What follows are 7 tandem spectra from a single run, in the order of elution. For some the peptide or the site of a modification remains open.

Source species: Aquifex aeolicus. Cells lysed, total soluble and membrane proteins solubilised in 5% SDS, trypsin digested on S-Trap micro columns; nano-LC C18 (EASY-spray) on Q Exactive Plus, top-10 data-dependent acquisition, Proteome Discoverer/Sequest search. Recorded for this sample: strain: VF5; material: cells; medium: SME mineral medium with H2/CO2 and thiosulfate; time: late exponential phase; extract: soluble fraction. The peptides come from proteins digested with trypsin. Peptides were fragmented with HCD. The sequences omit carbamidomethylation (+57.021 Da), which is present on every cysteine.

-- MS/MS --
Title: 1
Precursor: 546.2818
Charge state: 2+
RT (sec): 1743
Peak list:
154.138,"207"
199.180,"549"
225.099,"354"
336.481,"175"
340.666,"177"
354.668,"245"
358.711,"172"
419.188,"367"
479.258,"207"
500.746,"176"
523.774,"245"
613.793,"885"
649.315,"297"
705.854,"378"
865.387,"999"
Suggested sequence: no confident match
Precursor neutral mass: 1090.549 Da

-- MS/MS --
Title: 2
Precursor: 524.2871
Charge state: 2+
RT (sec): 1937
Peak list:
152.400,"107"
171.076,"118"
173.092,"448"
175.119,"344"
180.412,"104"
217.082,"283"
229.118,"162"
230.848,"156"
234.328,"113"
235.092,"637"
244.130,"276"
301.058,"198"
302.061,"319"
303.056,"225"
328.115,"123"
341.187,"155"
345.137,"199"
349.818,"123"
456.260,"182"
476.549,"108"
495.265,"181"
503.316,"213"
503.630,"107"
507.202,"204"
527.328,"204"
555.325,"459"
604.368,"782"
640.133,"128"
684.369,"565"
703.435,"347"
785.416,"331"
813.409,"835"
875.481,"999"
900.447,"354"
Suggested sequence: no confident match
Precursor neutral mass: 1046.560 Da
A peptide near this m/z would explain some peaks: RGEIVEESE, charge 2, m/z 524.25; its peaks: y_2+ 235.092, b_4+ 456.260, b_5+ 555.325, b_6+ 684.369, b_7+ 813.409, b_8+ 900.447

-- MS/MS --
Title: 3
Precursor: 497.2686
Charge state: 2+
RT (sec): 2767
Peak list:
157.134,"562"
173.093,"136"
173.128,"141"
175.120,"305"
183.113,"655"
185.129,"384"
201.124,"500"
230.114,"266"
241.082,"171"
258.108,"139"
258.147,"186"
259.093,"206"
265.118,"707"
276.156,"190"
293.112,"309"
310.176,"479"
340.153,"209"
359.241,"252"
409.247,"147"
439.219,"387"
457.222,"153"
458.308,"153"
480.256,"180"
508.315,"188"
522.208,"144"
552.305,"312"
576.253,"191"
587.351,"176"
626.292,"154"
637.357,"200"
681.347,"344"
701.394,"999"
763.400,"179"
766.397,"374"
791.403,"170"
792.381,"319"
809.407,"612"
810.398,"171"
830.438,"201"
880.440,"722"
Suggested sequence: LAQELYEK - fairly confident, 95%
Formula: C45H72N10O15 | Theoretical neutral mass: 992.5179 Da | Share of listed intensity explained: 34% | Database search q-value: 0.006 | Organism: Aquifex aeolicus | Precursor neutral mass: 992.523 Da
Peak annotations: [(276.156, "y_2+"), (439.219, "y_3+"), (552.305, "y_4+"), (681.347, "y_5+"), (809.407, "y_6+"), (880.440, "y_7+"), (185.129, "b_2+"), (258.147, "y_2-H2O+"), (791.403, "y_6-H2O+"), (792.381, "y_6-NH3+"), (157.134, "a_2+")]

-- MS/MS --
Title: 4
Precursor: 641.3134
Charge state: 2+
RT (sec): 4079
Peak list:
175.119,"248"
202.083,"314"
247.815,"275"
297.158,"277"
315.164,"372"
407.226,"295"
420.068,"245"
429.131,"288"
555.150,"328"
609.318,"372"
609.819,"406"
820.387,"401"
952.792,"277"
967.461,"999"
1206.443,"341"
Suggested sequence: NSIFANNNPYK - fairly confident, 85%; something else - doubtful, 15%
Formula: C57H84N16O18 | Theoretical neutral mass: 1280.6149 Da | Share of listed intensity explained: 49% | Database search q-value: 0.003 | Organism: Aquifex aeolicus | Precursor neutral mass: 1280.612 Da
Peak annotations: [(407.226, "y_3+"), (820.387, "y_7+"), (967.461, "y_8+"), (202.083, "b_2+"), (315.164, "b_3+"), (297.158, "b_3-H2O+")]

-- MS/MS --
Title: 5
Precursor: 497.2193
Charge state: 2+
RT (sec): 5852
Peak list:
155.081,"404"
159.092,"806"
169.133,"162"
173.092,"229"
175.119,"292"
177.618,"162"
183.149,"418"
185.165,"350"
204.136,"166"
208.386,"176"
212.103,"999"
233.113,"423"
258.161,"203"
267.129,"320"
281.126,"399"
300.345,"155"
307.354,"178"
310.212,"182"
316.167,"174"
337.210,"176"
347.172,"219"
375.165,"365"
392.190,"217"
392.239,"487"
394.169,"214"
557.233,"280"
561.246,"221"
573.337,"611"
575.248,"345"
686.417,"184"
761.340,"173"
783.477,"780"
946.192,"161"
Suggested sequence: none found
Precursor neutral mass: 992.424 Da

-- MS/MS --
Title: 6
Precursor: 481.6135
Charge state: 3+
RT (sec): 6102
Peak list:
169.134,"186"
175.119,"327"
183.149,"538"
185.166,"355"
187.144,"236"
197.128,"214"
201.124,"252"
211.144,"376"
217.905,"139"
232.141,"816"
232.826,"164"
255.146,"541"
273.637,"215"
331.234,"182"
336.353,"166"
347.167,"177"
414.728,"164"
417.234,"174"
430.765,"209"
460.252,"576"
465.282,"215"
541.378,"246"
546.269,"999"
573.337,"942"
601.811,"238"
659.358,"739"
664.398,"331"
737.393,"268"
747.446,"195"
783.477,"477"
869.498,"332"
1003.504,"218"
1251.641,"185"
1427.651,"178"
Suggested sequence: no reliable match
Precursor neutral mass: 1441.819 Da

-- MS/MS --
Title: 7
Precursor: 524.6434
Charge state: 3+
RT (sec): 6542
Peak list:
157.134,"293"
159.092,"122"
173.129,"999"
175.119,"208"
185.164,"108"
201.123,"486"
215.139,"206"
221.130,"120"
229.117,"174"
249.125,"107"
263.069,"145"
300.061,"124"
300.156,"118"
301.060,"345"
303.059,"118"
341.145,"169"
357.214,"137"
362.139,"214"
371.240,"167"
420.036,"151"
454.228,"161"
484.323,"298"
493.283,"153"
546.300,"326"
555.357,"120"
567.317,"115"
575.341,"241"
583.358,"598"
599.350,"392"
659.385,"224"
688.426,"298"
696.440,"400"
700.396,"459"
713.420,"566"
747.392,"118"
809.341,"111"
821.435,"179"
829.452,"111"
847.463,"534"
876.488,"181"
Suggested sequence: VRDIVIYPNEILK - leaning, 80%; something else - doubtful, 20%
Precursor neutral mass: 1570.908 Da
Peak annotations: [(713.420, "y_6+"), (357.214, "y_6++"), (876.488, "y_7+"), (583.358, "b_5+"), (696.440, "b_6+"), (341.145, "int(PNE)"), (454.228, "int(PNEI)"), (567.317, "int(PNEIL)")]